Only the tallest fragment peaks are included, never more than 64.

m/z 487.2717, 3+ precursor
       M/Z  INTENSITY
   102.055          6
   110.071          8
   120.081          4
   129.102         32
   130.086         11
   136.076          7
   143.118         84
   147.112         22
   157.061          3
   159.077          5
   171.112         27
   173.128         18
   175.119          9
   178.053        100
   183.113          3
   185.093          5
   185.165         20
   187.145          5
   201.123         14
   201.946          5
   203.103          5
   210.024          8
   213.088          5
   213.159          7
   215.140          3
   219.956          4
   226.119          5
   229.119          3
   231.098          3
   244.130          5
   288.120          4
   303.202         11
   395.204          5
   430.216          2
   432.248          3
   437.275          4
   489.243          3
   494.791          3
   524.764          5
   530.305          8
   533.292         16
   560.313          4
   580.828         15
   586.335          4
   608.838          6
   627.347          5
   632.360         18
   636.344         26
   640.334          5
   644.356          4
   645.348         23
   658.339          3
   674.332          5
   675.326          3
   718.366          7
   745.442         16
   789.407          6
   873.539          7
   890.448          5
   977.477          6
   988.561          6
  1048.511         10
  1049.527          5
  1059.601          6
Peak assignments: 147.112 = y(1), 303.202 = y(3), 432.248 = y(4), 533.292 = y(5), 632.360 = y(6), 745.442 = y(7), 873.539 = y(8), 437.275 = y(8)^2+, 988.561 = y(9), 494.791 = y(9)^2+, 1059.601 = y(10), 530.305 = y(10)^2+, 580.828 = y(11)^2+, 645.348 = y(12)^2+, 171.112 = b(2), 129.102 = y(1)-18, 130.086 = y(1)-17, 636.344 = y(12)-18^2+, 143.118 = a(2), 173.128 = int VT-28, 183.113 = int VT-18, 185.165 = int LV-28, 201.123 = int VT, 203.103 = int ET-28, 213.088 = int ET-18, 213.159 = int LV, 229.119 = int VE, 231.098 = int ET, 244.130 = int DK, 288.120 = int TAD, 102.055 = imm E
Proposed peptides:
1. AVETADKLVTEGVK	high, 99%
Calculated monoisotopic mass: 1458.7930 Da; Precursor mass error: +0.2 ppm; Explained intensity: 62%; Bonds covered: 11 of 13; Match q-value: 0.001; Protein: Uncharacterized protein (RAM_00170, A0A9R0U4E8); Location: 8-21; Specificity: one end was not made by the enzyme; Order not fixed by the main ion series: A1-V2, G12-V13

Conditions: Biological source: Amycolatopsis mediterranei S699. Experimental condition: material: cells. The digest was prepared with trypsin. Instrument used: Q Exactive.